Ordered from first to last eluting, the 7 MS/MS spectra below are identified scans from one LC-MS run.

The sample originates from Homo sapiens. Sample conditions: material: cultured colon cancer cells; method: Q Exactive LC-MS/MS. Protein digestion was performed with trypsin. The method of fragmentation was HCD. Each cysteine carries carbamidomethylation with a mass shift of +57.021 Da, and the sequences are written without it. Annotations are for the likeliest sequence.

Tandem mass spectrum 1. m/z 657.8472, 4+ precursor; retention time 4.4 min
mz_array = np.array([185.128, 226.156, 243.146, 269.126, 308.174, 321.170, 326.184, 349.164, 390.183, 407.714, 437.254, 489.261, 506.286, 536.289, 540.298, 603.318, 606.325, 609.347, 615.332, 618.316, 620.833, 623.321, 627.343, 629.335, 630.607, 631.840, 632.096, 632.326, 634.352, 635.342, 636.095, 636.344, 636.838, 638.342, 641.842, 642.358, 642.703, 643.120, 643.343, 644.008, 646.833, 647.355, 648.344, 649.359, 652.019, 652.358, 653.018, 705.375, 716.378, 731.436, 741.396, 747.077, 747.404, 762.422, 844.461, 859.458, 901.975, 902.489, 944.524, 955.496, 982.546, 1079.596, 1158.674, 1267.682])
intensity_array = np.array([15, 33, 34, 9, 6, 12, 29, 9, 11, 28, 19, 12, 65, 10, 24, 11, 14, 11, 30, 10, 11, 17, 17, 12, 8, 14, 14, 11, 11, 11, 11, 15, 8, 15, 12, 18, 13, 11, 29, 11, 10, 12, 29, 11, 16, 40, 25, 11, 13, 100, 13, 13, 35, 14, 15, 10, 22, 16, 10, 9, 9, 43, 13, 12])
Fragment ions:
506.286: y4
731.436: y6 +PK
982.546: y9 +GGH
1079.596: y10 +P
540.298: y10²⁺
1267.682: y12 +ST
634.352: y12²⁺
901.975: y19²⁺
747.077: y24³⁺
629.335: y26⁴⁺ +KM[+15.9949]
243.146: b3 +GGK
390.183: b4 +M[+15.9949]
489.261: y4-NH3
844.461: y18-H2O²⁺
326.184: b4-CH4SO
269.126: internal-PGGG
349.164: internal-PGGH
437.254: internal-PGGPK
Rank 1: GGKM[+15.9949]PGGPKPGGGPGLSTPGGHPKPPHR
Est. probability: 90%
Alternative assignments: n/a
Protein: Splicing factor, proline- and glutamine-rich (SFPQ, P23246)
Position in protein: 209-236
Protein's organism: Homo sapiens
Measured neutral mass: 2627.360 Da

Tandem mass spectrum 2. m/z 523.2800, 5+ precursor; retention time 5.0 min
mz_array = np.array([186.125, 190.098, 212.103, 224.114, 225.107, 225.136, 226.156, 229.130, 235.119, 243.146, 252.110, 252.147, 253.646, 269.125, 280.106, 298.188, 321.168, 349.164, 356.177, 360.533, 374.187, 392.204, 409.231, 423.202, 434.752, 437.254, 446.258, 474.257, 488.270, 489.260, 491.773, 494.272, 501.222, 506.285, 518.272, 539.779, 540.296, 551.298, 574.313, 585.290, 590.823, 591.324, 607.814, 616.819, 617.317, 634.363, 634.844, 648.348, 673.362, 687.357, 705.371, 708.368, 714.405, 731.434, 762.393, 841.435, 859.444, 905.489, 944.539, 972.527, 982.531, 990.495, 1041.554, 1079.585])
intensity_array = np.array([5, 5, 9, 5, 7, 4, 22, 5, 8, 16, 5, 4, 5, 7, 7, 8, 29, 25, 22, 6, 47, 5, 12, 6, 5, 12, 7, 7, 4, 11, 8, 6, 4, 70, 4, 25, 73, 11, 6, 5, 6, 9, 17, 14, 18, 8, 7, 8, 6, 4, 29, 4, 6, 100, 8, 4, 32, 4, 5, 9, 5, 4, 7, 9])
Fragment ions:
409.231: y3 +PHR
506.285: y4 +P
253.646: y4²⁺
731.434: y6 +PK
434.752: y7²⁺ +H
982.531: y9 +GG
491.773: y9²⁺
1079.585: y10 +P
540.296: y10²⁺
360.533: y10³⁺
590.823: y11²⁺ +T
243.146: b3 +GGK
374.187: b4 +M
585.290: b7 +PGG
539.779: b13²⁺
616.819: b15²⁺ +PG
673.362: b16²⁺ +L
392.204: y3-NH3
489.260: y4-NH3
714.405: y6-NH3
225.136: b3-H2O
356.177: b4-H2O
607.814: b15-H2O²⁺
708.368: b17-NH3²⁺
186.125: internal-GK
212.103: internal-PGG
226.156: internal-PK
235.119: internal-HP
252.110: internal-GGH
269.125: internal-PGGG
349.164: internal-PGGH
423.202: internal-PGGGPG
437.254: internal-PGGPK
494.272: internal-PKPGGG
574.313: internal-PGGHPK
617.317: b15²⁺ iso1
Rank 1: GGKMPGGPKPGGGPGLSTPGGHPKPPHR
Est. probability: 90%
Alternative assignments: n/a
Protein: Splicing factor, proline- and glutamine-rich (SFPQ, P23246)
Position in protein: 209-236
Protein's organism: Homo sapiens
Measured neutral mass: 2611.364 Da

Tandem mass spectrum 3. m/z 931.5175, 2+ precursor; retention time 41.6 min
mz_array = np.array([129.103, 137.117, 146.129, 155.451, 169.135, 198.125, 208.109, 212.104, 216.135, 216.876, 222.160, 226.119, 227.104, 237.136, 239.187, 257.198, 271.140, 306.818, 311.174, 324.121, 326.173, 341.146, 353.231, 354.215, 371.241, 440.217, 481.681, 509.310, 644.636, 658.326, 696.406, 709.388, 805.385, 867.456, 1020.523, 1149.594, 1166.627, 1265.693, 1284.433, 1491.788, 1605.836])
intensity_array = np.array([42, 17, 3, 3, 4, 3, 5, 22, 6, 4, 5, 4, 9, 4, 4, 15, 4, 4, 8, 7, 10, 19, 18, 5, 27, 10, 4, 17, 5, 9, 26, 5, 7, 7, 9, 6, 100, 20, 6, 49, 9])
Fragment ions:
509.310: y4
709.388: y6 +AE
1166.627: y10
1265.693: y11 +V
1491.788: y13 +PE
1605.836: y14 +N
257.198: b2 +KK
371.241: b3 +N
696.406: b6 +PEV
129.103: y1-H2O
1149.594: y10-NH3
239.187: b2-H2O
353.231: b3-H2O
354.215: b3-NH3
198.125: internal-SK-H2O
212.104: internal-NP
216.135: internal-SK
227.104: internal-PE
311.174: internal-PVN
326.173: internal-PEV
341.146: internal-NPE
440.217: internal-NPEV
658.326: internal-PVNFAE
Rank 1: KKNPEVPVNFAEFSKK
Est. probability: 90%
Alternative assignments: n/a
Protein: High mobility group protein B3 (HMGB3, O15347)
Position in protein: 29-44
Protein's organism: Homo sapiens
Measured neutral mass: 1861.020 Da

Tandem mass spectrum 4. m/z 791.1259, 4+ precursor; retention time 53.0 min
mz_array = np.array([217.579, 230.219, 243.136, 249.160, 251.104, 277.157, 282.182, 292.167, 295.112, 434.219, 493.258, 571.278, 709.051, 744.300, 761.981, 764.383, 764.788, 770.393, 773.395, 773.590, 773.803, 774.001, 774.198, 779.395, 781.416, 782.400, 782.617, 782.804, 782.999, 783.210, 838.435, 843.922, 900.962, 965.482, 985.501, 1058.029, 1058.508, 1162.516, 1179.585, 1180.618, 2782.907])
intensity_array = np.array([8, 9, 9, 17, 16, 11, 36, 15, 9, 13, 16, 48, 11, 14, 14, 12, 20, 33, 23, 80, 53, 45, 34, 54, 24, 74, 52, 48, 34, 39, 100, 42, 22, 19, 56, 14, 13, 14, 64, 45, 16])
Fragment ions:
434.219: y3 +CVR
571.278: y4 +H
781.416: y6 +PI
838.435: y7 +G
985.501: y8 +F
493.258: y8²⁺
1179.585: y10 +GH
779.395: y13²⁺ +SYK
843.922: y14²⁺ +E
277.157: b2 +LY
1162.516: b19²⁺
764.383: y6-NH3
770.393: y13-H2O²⁺
249.160: a2
Rank 1: LYKYDYNSGEELESYKGHFGPIHCVR
Est. probability: 90%
Alternative assignments: n/a
Protein: Serine-threonine kinase receptor-associated protein (STRAP, Q9Y3F4)
Position in protein: 247-272
Protein's organism: Homo sapiens
Measured neutral mass: 3160.474 Da

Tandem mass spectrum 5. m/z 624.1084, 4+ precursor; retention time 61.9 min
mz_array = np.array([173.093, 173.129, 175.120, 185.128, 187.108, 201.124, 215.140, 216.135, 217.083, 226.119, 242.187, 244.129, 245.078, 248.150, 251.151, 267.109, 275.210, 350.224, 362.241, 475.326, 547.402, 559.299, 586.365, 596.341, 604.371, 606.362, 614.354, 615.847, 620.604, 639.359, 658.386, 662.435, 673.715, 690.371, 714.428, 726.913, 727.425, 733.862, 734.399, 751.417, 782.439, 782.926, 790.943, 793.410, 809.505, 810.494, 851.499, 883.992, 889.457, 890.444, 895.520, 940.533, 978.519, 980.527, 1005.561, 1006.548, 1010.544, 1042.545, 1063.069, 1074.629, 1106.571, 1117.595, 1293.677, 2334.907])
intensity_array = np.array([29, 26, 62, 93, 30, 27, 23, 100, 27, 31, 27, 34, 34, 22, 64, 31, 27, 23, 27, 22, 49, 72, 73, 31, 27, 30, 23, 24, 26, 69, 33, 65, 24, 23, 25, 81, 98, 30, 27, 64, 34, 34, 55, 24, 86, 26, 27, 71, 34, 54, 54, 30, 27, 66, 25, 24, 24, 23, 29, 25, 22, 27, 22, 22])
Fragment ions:
275.210: y2 +KK
362.241: y3 +S
475.326: y4 +L
604.371: y5 +E
658.386: y11²⁺
726.913: y12²⁺ +H
790.943: y13²⁺ +Q
883.992: y15²⁺ +SV
940.533: y16²⁺ +I
751.417: y19³⁺ +KDE
242.187: b2 +LK
614.354: b5 +KDE
727.425: b6 +I
586.365: y5-H2O
782.439: y13-NH3²⁺
1117.595: y19-H2O²⁺
596.341: b5-H2O
895.520: b8-H2O
Rank 1: LKKDEISVQHIREELAELSKK
Est. probability: 99%
Alternative assignments: n/a
Protein: Tetratricopeptide repeat protein 19, mitochondrial (TTC19, Q6DKK2)
Position in protein: 350-370
Protein's organism: Homo sapiens
Measured neutral mass: 2492.404 Da

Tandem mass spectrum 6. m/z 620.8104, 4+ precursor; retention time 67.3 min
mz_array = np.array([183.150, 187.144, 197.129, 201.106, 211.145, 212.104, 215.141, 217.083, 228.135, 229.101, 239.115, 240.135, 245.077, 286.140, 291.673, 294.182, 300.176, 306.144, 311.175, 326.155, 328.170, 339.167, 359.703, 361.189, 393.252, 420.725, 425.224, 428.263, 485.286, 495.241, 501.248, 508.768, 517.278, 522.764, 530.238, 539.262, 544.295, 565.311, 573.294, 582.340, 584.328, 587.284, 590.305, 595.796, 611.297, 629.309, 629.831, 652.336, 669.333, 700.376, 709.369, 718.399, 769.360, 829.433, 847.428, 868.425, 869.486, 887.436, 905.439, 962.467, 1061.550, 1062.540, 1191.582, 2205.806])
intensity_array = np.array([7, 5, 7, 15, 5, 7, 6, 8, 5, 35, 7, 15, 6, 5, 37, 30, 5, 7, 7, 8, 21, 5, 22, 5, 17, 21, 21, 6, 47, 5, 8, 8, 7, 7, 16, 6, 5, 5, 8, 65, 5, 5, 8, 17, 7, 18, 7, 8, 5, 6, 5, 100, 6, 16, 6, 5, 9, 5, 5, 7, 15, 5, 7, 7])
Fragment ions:
294.182: y2 +FK
393.252: y3 +V
197.129: y3²⁺
311.175: y5²⁺ +PM
718.399: y6 +P
359.703: y6²⁺
847.428: y7 +E
501.248: b4
905.439: b7 +KFE
962.467: b8 +G
1061.550: b9 +V
595.796: b10²⁺ +E
652.336: b11²⁺ +L
709.369: b12²⁺ +N
829.433: y7-H2O
887.436: b7-H2O
522.764: b9-NH3²⁺
587.284: b10-NH3²⁺
286.140: internal-EGV
326.155: internal-PPM
328.170: internal-PMV
425.224: internal-PPMV
Rank 1: WGKEKFEGVELNTDEPPMVFK
Est. probability: 99%
Alternative assignments: n/a
Protein: Ubiquitin carboxyl-terminal hydrolase 14 (USP14, P54578)
Position in protein: 10-30
Protein's organism: Homo sapiens
Measured neutral mass: 2479.212 Da

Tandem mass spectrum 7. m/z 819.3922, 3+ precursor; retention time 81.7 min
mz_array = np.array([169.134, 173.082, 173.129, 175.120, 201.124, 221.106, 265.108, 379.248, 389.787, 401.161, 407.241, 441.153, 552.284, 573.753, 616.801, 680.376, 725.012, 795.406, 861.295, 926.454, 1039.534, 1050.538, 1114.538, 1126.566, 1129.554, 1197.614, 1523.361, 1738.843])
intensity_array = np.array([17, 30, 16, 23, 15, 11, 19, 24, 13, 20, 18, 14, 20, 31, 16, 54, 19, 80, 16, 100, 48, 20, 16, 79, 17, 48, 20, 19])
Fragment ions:
175.120: y1 +R
552.284: y4 +TFE
680.376: y5 +K
795.406: y6 +D
926.454: y7 +M
1039.534: y8 +L
1126.566: y9 +S
1197.614: y10 +A
573.753: b9²⁺
173.129: internal-SL-CO
201.124: internal-SL
Rank 1: EKEHYCLADLASLMDKTFER
Est. probability: 90%
Alternative assignments: n/a
Protein: Small ribosomal subunit protein mS27 (MRPS27, Q92552)
Position in protein: 44-63
Protein's organism: Homo sapiens
Measured neutral mass: 2455.155 Da